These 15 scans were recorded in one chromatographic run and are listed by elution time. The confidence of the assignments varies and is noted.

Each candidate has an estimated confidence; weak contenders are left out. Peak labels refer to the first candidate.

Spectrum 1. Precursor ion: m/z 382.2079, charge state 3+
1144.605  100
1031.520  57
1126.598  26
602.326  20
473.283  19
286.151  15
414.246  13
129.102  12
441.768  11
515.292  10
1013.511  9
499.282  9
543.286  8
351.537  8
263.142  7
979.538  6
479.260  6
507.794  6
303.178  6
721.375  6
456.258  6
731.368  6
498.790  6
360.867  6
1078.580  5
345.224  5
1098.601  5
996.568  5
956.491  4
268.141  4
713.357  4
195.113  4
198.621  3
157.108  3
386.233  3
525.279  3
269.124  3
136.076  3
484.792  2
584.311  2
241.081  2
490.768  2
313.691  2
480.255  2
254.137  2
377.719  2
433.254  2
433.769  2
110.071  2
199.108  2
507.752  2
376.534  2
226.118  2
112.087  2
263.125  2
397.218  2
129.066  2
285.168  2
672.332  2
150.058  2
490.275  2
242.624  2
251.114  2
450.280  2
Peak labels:
- 345.224: y3
- 473.283: y4
- 602.326: y5
- 731.368: y6
- 286.151: b2
- 414.246: b3
- 543.286: b4
- 672.332: b5
- 956.491: b7
- 1013.511: b8
- 456.258: y4-NH3
- 584.311: y5-H2O
- 713.357: y6-H2O
- 268.141: b2-H2O
- 269.124: b2-NH3
- 397.218: b3-NH3
- 198.621: b3-H2O++
- 525.279: b4-H2O
- 263.142: b4-H2O++
- 515.292: a4
- 376.534: prec-NH3+++
- 1144.605: prec
- 112.087: imm. R-NH3
Proposed peptide: REKEEQRGL
Match probability: 99%
Order not shown by the fragments: R1-E2

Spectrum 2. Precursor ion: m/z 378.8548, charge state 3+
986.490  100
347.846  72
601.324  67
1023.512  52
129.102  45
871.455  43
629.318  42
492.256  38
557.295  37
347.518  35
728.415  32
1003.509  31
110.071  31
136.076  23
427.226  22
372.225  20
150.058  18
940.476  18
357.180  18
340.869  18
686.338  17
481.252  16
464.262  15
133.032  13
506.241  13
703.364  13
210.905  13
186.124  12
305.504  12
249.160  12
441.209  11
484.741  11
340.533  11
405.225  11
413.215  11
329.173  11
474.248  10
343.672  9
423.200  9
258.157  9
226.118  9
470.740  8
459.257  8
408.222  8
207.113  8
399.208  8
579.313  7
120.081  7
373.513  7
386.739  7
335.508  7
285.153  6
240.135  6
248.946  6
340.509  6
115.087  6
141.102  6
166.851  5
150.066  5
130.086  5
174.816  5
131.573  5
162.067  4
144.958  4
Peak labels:
- 150.058: y1
- 506.241: y5
- 258.157: b2
- 405.225: b3
- 492.256: b4
- 629.318: b5
- 686.338: b6
- 343.672: b6++
- 871.455: b8
- 474.248: b4-H2O
- 399.208: b7-NH3++
- 427.226: b8-H2O++
- 484.741: b9-NH3++
- 464.262: a4
- 601.324: a5
- 110.071: imm. H
- 120.081: imm. F
Proposed peptide: TRFSHGKGNM
Match probability: 99%
Order not shown by the fragments: T1-R2, K7-G8

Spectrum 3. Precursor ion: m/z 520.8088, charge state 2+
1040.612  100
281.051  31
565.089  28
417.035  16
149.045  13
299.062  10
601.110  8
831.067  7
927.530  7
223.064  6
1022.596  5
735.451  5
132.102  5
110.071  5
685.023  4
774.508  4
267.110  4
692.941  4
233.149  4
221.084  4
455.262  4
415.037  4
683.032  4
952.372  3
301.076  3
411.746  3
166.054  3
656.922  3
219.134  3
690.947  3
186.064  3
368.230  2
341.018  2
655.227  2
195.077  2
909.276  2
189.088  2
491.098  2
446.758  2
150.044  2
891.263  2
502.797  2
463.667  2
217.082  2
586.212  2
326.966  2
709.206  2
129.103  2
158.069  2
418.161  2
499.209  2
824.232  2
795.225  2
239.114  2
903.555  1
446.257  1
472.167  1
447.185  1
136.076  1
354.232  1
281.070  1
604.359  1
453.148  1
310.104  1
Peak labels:
- 132.102: y1
- 219.134: y2
- 774.508: y7
- 903.555: y8
- 267.110: b2
- 735.451: b6
- 368.230: b6++
- 411.746: b7++
- 455.262: b8++
- 604.359: b5-H2O
- 446.257: b8-H2O++
- 239.114: a2
- 1040.612: prec
- 110.071: imm. H
Proposed peptide: HEKKVISSL
Match probability: 90%
Order not shown by the fragments: K3-I6

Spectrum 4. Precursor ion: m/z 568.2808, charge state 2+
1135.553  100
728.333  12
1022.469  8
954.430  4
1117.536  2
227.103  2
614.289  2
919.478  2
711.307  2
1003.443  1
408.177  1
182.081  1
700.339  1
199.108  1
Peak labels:
- 919.478: y7
- 1135.553: prec
Proposed peptide: SEREMRNTL
Match probability: 60%
Apparently also in the isolation window: RVDENNPEY/2 at m/z 568.26, with y1 182.081, y3 408.177, b5 614.289, b6 728.333, b8 954.430

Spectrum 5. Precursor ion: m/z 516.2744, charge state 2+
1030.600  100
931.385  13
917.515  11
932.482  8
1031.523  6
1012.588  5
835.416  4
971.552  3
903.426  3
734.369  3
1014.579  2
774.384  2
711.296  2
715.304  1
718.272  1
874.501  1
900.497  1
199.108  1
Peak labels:
- 734.369: y6
- 835.416: y7
- 932.482: y8
Proposed peptide: VPTTESERL
Match probability: 90%
Order not shown by the fragments: T4-L9

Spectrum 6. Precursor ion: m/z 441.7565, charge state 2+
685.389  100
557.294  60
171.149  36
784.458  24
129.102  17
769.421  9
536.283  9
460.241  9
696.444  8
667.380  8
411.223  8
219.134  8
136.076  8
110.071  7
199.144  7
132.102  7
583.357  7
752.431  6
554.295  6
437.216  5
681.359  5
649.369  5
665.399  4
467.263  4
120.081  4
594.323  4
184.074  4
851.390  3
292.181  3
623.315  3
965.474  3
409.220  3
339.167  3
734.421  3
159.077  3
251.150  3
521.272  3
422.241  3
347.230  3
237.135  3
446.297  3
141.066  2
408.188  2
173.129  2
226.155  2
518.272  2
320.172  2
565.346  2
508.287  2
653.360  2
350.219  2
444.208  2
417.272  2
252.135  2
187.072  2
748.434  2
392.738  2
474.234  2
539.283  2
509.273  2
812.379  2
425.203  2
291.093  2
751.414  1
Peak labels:
- 132.102: y1
- 347.230: y3
- 446.297: y4
- 583.357: y5
- 292.181: y5++
- 696.444: y6
- 187.072: b2
- 437.216: b4
- 536.283: b5
- 623.315: b6
- 751.414: b7
- 565.346: y5-H2O
- 518.272: b5-H2O
- 159.077: a2
- 409.220: a4
- 508.287: a5
- 110.071: imm. H
Proposed peptide: GELHVSKL
Match probability: 90%
Order not shown by the fragments: G1-E2
Apparently also in the isolation window: VVKPPGSSL/2 at m/z 442.27, with b2 199.144, y2 219.134, y5 460.241, y6 557.294, b7 665.399, y7 685.389, b8 752.431, y8 784.458

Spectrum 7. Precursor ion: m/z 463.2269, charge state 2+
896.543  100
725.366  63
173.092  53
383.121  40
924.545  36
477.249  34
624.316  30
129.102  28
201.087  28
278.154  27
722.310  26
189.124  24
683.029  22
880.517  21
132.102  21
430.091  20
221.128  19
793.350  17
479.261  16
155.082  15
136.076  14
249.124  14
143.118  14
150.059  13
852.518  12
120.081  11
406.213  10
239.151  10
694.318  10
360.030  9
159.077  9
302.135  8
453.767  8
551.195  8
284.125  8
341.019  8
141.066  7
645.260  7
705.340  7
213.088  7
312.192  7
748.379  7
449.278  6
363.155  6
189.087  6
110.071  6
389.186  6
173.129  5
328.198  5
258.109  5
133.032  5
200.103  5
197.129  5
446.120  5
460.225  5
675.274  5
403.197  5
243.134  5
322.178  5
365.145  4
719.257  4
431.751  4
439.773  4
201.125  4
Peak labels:
- 150.059: y1
- 278.154: y2
- 406.213: y3
- 477.249: y4
- 624.316: y5
- 725.366: y6
- 201.087: b2
- 302.135: b3
- 389.186: y3-NH3
- 460.225: y4-NH3
- 284.125: b3-H2O
- 173.092: a2
- 328.198: internal AQK
- 120.081: imm. F
Proposed peptide: AETFAQKM
Match probability: 99%
Order not shown by the fragments: A1-E2

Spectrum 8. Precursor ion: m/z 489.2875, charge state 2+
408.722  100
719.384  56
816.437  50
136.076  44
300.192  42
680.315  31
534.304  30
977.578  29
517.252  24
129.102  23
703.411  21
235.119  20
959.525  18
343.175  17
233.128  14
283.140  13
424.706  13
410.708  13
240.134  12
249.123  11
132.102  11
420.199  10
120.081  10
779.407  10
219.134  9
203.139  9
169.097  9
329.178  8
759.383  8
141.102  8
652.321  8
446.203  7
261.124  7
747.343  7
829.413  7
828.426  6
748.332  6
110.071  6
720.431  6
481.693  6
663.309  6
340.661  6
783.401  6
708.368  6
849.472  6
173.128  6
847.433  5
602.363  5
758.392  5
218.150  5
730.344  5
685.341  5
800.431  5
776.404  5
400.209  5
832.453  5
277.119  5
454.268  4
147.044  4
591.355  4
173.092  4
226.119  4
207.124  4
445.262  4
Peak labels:
- 218.150: y2
- 720.431: y6
- 849.472: y7
- 329.178: y3-H2O
- 703.411: y6-NH3
- 832.453: y7-NH3
- 240.134: b2-H2O
- 120.081: imm. F
Proposed peptide: KEFLIEKA
Match probability: 90%
Order not shown by the fragments: F3-E6, K7-A8
Apparently also in the isolation window: YPGQPHPAL/2 at m/z 490.26, with y1 132.102, y2 203.139, b2 261.124, y3 300.192, b4 446.203, y5 534.304, b6 680.315, y7 719.384, y8 816.437

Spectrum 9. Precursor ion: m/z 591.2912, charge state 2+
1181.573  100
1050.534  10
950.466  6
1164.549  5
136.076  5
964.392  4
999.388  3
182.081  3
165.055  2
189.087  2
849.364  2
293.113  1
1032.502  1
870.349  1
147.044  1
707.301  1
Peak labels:
- 1032.502: b8
- 1181.573: prec
Proposed peptide: RDFQERLSM
Match probability: 60%

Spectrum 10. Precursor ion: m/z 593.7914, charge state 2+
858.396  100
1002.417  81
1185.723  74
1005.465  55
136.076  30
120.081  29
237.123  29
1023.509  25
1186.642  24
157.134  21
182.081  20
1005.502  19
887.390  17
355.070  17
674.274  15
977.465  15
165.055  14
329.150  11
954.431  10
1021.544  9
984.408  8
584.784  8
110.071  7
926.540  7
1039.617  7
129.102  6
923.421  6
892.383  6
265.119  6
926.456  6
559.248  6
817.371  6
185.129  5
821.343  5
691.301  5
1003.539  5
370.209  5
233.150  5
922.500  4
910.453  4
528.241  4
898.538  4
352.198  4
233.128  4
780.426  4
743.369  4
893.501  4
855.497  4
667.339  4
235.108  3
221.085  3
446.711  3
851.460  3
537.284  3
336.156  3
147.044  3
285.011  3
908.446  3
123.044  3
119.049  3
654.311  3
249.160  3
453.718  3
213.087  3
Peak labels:
- 233.150: y2
- 370.209: y3
- 926.456: y8
- 1023.509: y9
- 817.371: b7
- 954.431: b8
- 528.241: b9++
- 352.198: y3-H2O
- 908.446: y8-H2O
- 1005.502: y9-H2O
- 233.128: a2
- 584.784: prec-H2O++
- 110.071: imm. H
- 136.076: imm. Y
Proposed peptide: YPDQEAIHTL
Match probability: 99%
Order not shown by the fragments: D3-I7
Apparently also in the isolation window: ALDGRETDFY/2 at m/z 593.77, with y1 182.081, b2 185.129, y2 329.150, b7 743.369, b8 858.396, y7 887.390, y8 1002.417, b9 1005.465

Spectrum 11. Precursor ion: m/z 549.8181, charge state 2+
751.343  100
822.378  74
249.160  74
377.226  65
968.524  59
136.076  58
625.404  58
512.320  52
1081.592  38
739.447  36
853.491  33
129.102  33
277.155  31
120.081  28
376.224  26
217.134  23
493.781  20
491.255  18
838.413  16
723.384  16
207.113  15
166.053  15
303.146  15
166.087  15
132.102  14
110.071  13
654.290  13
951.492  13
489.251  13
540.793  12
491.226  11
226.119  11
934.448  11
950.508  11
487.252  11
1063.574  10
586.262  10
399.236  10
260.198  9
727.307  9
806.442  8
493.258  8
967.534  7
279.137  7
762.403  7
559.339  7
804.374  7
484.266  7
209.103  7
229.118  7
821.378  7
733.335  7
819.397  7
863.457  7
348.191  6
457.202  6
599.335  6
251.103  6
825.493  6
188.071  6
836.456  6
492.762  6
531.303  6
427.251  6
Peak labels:
- 132.102: y1
- 399.236: b3
- 512.320: b4
- 625.404: b5
- 739.447: b6
- 853.491: b7
- 427.251: b7++
- 967.534: b8
- 484.266: b8++
- 229.118: y2-NH3
- 457.202: y4-NH3
- 836.456: b7-NH3
- 950.508: b8-NH3
- 825.493: a7
Proposed peptide: RELLLNNNL
Match probability: 99%
Order not shown by the fragments: R1-L3
Apparently also in the isolation window: LYAPYSTHF/2 at m/z 549.77, with y1 166.087, b2 277.155, y2 303.146, b3 348.191, y4 491.226, y5 654.290, y6 751.343, y7 822.378

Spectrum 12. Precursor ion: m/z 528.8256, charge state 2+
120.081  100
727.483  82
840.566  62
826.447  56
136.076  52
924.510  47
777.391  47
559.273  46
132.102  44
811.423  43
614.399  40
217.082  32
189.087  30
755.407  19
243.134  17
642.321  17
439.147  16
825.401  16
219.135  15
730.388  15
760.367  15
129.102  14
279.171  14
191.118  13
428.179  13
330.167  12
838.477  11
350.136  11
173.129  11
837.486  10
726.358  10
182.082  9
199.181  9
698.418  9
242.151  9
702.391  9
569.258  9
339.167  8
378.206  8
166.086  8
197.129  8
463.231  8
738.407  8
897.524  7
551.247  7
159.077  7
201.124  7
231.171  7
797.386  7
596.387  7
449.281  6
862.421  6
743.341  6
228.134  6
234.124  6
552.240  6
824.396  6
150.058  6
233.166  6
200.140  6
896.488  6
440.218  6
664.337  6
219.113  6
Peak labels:
- 132.102: y1
- 614.399: y5
- 727.483: y6
- 840.566: y7
- 217.082: b2
- 330.167: b3
- 698.418: b6
- 189.087: a2
Proposed peptide: SEIIVRNLL
Match probability: 99%
Order not shown by the fragments: S1-E2, V5-R6, N7-L8

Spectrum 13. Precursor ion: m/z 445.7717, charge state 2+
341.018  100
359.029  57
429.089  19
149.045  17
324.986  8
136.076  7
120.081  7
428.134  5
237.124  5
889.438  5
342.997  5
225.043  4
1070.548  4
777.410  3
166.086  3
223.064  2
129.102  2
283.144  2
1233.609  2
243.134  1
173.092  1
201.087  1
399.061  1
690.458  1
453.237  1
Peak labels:
- 166.086: y1
- 690.458: y6
- 201.087: b2
- 173.092: a2
- 120.081: imm. F
Proposed peptide: AEILAVKF
Match probability: 75%

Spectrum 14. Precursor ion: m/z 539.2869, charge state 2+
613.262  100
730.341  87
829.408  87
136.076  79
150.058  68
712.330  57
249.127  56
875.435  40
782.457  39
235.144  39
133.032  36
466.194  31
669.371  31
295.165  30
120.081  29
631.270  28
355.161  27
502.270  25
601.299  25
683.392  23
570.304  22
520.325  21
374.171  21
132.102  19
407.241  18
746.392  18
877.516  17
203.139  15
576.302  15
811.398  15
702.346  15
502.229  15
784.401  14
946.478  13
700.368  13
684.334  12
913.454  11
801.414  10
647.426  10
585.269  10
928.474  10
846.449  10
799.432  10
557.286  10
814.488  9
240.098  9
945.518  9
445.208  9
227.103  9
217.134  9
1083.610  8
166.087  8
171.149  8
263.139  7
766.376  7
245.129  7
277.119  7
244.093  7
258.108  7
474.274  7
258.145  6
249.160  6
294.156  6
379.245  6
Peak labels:
- 132.102: y1
- 203.139: y2
- 576.302: y5
- 258.145: b2
- 502.270: b4
- 746.392: b6
- 875.435: b7
- 946.478: b8
- 474.274: a4
- 120.081: imm. F
Proposed peptide: KEMIPFEAL
Match probability: 90%
Order not shown by the fragments: K1-E2, M3-I4, P5-F6

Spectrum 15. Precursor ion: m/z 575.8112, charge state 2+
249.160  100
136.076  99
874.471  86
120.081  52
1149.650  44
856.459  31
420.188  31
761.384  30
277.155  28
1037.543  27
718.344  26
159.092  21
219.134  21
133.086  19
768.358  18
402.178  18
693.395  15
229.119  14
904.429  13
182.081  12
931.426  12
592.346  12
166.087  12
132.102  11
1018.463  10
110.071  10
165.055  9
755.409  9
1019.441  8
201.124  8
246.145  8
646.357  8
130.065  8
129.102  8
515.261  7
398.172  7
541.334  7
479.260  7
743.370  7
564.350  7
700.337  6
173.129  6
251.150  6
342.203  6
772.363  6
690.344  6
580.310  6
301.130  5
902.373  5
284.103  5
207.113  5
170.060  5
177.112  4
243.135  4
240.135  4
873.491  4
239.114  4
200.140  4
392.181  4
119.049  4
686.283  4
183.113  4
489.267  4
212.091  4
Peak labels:
- 182.081: y1
- 420.188: y3
- 646.357: y5
- 761.384: y6
- 874.471: y7
- 277.155: b2
- 402.178: y3-H2O
- 515.261: y4-H2O
- 743.370: y6-H2O
- 856.459: y7-H2O
- 249.160: a2
- 201.124: internal LD-CO
- 229.119: internal LD
- 239.114: internal HT
- 251.150: internal IH
- 342.203: internal LDI
- 392.181: internal YLD
- 479.260: internal DIIH
- 110.071: imm. H
- 136.076: imm. Y
Proposed peptide: IYLDIIHTY
Match probability: 99%
Order not shown by the fragments: I1-Y2, H7-T8

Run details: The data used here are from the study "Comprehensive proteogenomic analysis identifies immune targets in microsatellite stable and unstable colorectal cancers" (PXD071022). The biological material was derived from Homo sapiens. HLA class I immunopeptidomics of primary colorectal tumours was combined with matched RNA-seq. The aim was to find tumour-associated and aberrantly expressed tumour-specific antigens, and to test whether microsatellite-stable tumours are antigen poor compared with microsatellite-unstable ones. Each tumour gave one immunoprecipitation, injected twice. Experimental condition: material: primary tumor tissue (large intestine); clinical group: colorectal adenocarcinoma; extract: HLA class I peptides (W6/32 immunoprecipitation). Protease digestion: not performed. Instrument: Orbitrap Ascend.